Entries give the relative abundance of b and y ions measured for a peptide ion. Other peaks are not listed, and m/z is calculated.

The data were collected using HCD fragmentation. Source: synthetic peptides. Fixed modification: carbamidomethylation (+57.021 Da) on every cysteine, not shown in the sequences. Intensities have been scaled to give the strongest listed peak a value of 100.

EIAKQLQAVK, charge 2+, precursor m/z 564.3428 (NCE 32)
147.1128 73 y1
243.1339 39 b2
246.1812 35 y2
314.1711 7 b3
317.2183 31 y3
343.7134 1 y6++
406.2372 8 b7++
407.7609 30 y7++
441.7558 9 b8++
442.2660 6 b4
443.2794 84 y8++
445.2769 22 y4
499.8215 26 y9++
558.3610 43 y5
570.3246 13 b5
683.4086 9 b6
686.4196 75 y6
811.4672 8 b7
814.5145 47 y7
882.5043 20 b8
885.5516 100 y8
981.5728 8 b9
998.6357 1 y9

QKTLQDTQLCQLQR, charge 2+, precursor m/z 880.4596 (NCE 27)
175.1190 25 y1
257.1608 13 b2
303.1775 29 y2
358.2085 28 b3
416.2616 21 y3
471.2926 10 b4
544.3202 25 y4
599.3511 12 b5
704.3508 54 y5
714.3781 16 b6
752.3828 14 y12++
816.4303 31 y13++
817.4349 42 y6
945.4935 24 y7
1046.5411 85 y8
1056.5684 16 b9
1161.5681 91 y9
1289.6267 80 y10
1402.7107 39 y11
1457.7417 12 b12
1503.7584 100 y12

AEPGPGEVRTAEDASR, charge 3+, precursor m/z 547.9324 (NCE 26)
201.0870 15 b2
333.1881 3 y3
355.1612 1 b4
448.2150 1 y4
502.7596 5 y9++
595.7916 2 y11++
644.3180 21 y12++
672.8287 18 y13++
721.3552 100 y14++

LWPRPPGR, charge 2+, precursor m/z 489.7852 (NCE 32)
175.1190 74 y1
213.6266 2 y4++
232.1404 2 y2
300.1707 29 b2
329.1932 3 y3
340.2036 100 y6++
426.2459 62 y4
433.2432 37 y7++
553.3245 12 b4
582.3470 4 y5
650.3773 2 b5
679.3998 46 y6
804.4515 17 b7

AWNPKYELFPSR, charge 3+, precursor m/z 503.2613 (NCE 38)
175.1190 27 y1
180.1055 11 y3++
253.6397 2 y4++
258.1237 35 b2
262.1510 11 y2
310.1818 1 y5++
359.2037 100 y3
372.1666 6 b3
469.2194 2 b4
506.2722 39 y4
520.2822 13 y8++
568.8086 14 y9++
597.3143 1 b5
619.3562 29 y5
625.8300 3 y10++
748.3988 28 y6
760.3777 3 b6
889.4203 9 b7
911.4622 60 y7
1002.5043 2 b8
1039.5571 8 y8
1136.6099 3 y9

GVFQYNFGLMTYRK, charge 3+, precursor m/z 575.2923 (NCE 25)
147.1128 10 y1
157.0972 18 b2
284.1661 2 y4++
303.2139 2 y2
304.1656 4 b3
349.6863 2 y5++
432.2242 2 b4
434.7391 2 y7++
466.2773 2 y3
508.2733 5 y8++
565.2948 14 y9++
567.3250 3 y4
646.8264 92 y10++
698.3654 7 y5
710.8557 39 y11++
784.3900 100 y12++
868.4709 7 y7
1015.5394 3 y8
1129.5823 4 y9
1292.6456 4 y10

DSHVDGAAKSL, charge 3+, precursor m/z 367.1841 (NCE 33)
110.0706 71 immonium H
132.1019 30 y1
203.0663 2 b2
209.6366 8 y4++
219.1339 32 y2
245.1552 8 y5++
277.6139 4 b5++
306.1246 4 b6++
340.1252 83 b3
347.2289 67 y3
418.2660 100 y4
439.1936 33 b4
489.3031 7 y5
546.3246 10 y6
554.2205 17 b5
611.2420 45 b6
682.2791 7 b7
760.4199 2 y8

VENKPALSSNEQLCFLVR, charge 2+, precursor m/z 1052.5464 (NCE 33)
175.1190 32 y1
229.1183 59 b2
274.1874 9 y2
343.1612 36 b3
387.2714 11 y3
471.2562 15 b4
534.3398 10 y4
568.3090 6 b5
639.3461 10 b6
694.3705 15 y5
752.4301 18 b7
807.4545 8 y6
817.4219 29 y14++
839.4622 11 b8
881.4694 25 y15++
935.5131 19 y7
938.4909 21 y16++
1003.0122 4 y17++
1064.5558 5 y8
1178.5986 15 y9
1265.6307 33 y10
1352.6627 71 y11
1465.7468 20 y12
1536.7839 14 y13
1633.8367 100 y14

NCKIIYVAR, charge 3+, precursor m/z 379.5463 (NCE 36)
173.1159 2 y3++
175.1190 79 y1
246.1561 71 y2
275.0808 34 b2
345.2245 90 y3
403.1758 12 b3
508.2878 100 y4
516.2599 27 b4
621.3719 28 y5
629.3439 3 b5
734.4559 16 y6

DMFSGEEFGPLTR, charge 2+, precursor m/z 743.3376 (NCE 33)
175.1190 14 y1
247.0747 69 b2
276.1666 10 y2
345.7003 1 y6++
389.2507 2 y3
394.1431 16 b3
481.1751 5 b4
486.3035 22 y4
538.1966 1 b5
543.3250 61 y5
546.7697 1 y10++
620.3038 1 y11++
667.2392 3 b6
690.3933 58 y6
796.2818 2 b7
819.4359 47 y7
948.4785 20 y8
1005.5000 73 y9
1092.5320 100 y10
1239.6005 30 y11